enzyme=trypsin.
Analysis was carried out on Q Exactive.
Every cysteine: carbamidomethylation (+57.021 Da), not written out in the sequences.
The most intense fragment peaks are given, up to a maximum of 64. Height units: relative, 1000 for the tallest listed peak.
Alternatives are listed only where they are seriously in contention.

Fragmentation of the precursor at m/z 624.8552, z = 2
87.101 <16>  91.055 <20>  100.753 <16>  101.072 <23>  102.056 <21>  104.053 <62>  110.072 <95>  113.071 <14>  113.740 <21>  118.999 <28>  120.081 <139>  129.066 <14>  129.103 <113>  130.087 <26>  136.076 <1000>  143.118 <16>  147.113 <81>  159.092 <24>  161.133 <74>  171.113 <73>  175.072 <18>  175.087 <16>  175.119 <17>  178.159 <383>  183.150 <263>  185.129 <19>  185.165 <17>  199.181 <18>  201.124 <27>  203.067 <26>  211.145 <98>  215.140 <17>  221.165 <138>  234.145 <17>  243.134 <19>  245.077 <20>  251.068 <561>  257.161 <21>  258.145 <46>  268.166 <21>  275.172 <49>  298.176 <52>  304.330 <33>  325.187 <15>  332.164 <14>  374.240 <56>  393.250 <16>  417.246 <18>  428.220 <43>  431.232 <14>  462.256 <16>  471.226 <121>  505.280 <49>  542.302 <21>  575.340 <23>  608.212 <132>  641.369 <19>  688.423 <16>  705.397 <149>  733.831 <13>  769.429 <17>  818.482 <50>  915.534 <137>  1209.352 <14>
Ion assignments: 147.113 -> y1; 275.172 -> y2; 374.240 -> y3; 505.280 -> y4; 705.397 -> y6; 818.482 -> y7; 915.534 -> y8; 171.113 -> b2; 431.232 -> b4; 129.103 -> y1-H2O; 130.087 -> y1-NH3; 257.161 -> y2-H2O; 258.145 -> y2-NH3; 143.118 -> a2; 298.176 -> int(PIS); 332.164 -> int(SLM); 542.302 -> int(PISLM); 641.369 -> int(PISLMV); 101.072 -> imm Q; 104.053 -> imm M; 136.076 -> imm Y
Best candidate: IGYPISLMVQK
Confidence in the match: 0.99
Alternatives: n/a
Modified residues: none
Mass error: +0.9 ppm
Intensity explained: 44%
Bonds covered: 8 of 10
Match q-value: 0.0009